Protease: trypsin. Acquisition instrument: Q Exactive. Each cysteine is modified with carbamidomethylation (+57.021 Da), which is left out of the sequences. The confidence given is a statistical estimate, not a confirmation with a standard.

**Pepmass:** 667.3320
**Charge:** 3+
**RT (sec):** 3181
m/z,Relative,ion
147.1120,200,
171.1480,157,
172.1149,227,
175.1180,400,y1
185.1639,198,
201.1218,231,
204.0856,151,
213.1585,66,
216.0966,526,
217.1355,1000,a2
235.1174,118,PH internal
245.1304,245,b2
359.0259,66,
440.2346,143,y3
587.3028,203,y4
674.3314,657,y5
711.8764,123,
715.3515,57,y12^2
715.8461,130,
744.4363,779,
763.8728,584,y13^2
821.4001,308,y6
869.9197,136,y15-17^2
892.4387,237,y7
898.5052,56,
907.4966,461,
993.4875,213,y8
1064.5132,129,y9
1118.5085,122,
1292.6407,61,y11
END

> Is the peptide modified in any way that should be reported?
No, there is none to report.

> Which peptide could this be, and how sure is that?
1) MLQTPHDLATAFSFHQR: confident, 99%

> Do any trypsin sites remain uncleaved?
None were missed.

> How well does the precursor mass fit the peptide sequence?
A theoretical m/z of 667.3317 puts the error at +0.4 ppm.